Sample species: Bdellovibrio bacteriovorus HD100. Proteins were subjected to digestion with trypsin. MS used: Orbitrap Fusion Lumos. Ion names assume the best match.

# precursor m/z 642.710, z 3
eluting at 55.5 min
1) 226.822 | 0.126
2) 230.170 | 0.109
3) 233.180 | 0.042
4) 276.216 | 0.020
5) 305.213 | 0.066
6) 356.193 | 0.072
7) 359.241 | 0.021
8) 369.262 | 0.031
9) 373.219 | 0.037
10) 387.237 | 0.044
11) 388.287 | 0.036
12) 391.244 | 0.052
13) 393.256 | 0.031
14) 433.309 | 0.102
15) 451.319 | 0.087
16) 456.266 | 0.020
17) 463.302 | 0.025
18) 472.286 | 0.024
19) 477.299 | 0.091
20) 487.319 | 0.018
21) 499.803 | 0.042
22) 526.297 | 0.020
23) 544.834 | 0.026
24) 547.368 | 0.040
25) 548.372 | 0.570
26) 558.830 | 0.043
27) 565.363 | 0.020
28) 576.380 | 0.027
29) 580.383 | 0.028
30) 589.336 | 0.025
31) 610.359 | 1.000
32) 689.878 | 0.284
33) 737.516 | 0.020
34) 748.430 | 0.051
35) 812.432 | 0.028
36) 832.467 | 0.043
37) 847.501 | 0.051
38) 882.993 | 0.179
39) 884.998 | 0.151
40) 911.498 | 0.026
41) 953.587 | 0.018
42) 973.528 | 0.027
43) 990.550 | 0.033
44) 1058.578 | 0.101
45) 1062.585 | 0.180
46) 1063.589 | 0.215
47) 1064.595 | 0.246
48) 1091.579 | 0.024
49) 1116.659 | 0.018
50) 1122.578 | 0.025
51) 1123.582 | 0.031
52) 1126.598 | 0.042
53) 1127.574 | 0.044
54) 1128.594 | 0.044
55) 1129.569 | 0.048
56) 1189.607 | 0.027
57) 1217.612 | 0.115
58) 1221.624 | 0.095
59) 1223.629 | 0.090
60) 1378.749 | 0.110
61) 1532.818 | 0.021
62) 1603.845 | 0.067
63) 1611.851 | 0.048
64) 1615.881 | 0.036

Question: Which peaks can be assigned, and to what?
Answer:
451.319  y(1) +K(tmtpro)
548.372  y(2) +P
973.528  y(5) +YFD
1189.607  y(7) +SE
737.516  b(1) +(tmtpro)-K(tmtpro)
369.262  b(1)^2+
953.587  b(3) +SE
477.299  b(3)^2+
1116.659  b(4) +Y
558.830  b(4)^2+
1378.749  b(6) +FD
689.878  b(6)^2+
433.309  y(1)-H2O
305.213  whole tag

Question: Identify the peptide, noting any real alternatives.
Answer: (tmtpro)-K(tmtpro)SEYFDPK(tmtpro) [almost certain, 98%]
Apparently also in the isolation window: (tmtpro)-M(ox)VFNVPTR/2 at m/z 642.36, with y(3) 373.219, y(4) 472.286, b(4) 812.432, y(7) 832.467, b(5) 911.498